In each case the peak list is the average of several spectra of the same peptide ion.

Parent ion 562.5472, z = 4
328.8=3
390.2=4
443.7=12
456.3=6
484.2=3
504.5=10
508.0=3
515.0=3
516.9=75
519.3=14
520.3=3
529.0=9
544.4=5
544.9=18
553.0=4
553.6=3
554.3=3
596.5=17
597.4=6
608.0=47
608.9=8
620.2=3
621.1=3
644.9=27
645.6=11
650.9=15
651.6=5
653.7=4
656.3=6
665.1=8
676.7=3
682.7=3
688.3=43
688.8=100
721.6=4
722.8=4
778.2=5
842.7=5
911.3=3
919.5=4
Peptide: AIIEHEILHALGFFHEQSR
Estimated probability: 99%
Calculated mass: 2246.1596 Da | Matched intensity: 51% | Cleavages seen: 11 of 18
Annotated peaks: {"328.8": "y5++", "390.2": "y3", "443.7": "y11+++", "504.5": "y8++", "519.3": "y4", "520.3": "y4 isotope", "529.0": "b9++", "596.5": "y10++", "608.0": "y15+++", "650.9": "y16+++", "656.3": "y5", "665.1": "y11++", "688.8": "y17+++", "721.6": "y12++", "842.7": "y14++", "919.5": "b8"}

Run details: Organism of origin: Rattus norvegicus. Spectra were acquired by CID fragmentation. The fragment scans are low resolution (about ±0.5 m/z).